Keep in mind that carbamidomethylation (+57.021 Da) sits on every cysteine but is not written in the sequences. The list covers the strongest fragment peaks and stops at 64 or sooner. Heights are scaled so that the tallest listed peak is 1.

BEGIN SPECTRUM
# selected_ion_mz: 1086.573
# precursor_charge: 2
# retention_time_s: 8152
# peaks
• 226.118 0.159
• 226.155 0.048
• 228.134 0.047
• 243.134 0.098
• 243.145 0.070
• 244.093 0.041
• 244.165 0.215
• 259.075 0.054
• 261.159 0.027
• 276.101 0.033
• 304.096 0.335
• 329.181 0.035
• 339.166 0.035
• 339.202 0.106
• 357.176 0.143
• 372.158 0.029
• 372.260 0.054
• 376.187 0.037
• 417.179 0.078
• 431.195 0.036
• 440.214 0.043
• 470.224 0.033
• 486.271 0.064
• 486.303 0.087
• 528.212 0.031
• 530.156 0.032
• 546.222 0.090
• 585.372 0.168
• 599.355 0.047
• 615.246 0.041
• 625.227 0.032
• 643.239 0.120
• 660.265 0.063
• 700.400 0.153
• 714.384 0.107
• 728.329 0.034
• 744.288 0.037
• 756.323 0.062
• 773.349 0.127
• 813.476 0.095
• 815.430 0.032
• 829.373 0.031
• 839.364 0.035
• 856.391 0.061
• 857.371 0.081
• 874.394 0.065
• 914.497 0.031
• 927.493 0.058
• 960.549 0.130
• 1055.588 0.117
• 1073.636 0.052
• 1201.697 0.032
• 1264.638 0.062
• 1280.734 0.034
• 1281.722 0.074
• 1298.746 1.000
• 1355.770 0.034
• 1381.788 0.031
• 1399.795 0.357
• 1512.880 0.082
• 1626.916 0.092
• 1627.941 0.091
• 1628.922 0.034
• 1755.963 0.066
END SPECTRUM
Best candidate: DGMLENLTPQLFLDVNKPK [high]
PTMs: none; Molecular formula: C97H158N24O30S; Intensity explained: 85%; Bonds covered: 15 of 18
Fragment ions: 1298.75: y11, 1399.80: y12, 304.10: b3, 244.17: y2, 585.37: y5, 226.12: internal-PQ, 700.40: y6, 357.18: internal-LEN, 960.55: y8, 773.35: b7, 643.24: b6-NH3, 714.38: internal-PQLFLD, 339.20: internal-PQL, 243.13: internal-LE, 813.48: y7, 1626.92: y14, 546.22: b5, 486.30: y4, 1512.88: y13, 857.37: b8-NH3, 417.18: b4, 1281.72: y11-NH3, 243.15: internal-NK, 1755.96: y15, 874.39: b8, 486.27: internal-PQLF, 660.27: b6, 756.32: b7-NH3, 856.39: b8-H2O, 372.26: y3, 1073.64: y9, 226.16: y2-H2O, 228.13: internal-NL, 599.36: internal-PQLFL, 244.09: internal-EN, 376.19: internal-FLD, 431.20: internal-GMLE, 339.17: internal-LEN-H2O, 329.18: internal-NLT, 1280.73: y11-H2O, 276.10: a3, 1201.70: y10, 1381.79: y12-H2O, 528.21: b5-H2O, 261.16: internal-LF

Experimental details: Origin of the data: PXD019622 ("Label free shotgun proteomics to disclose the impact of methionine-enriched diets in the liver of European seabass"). The sample analysed here came from Dicentrarchus labrax. Experimental condition: material: liver; time: 85 days of feeding. The protease used was trypsin. Note that the instrument was Q Exactive.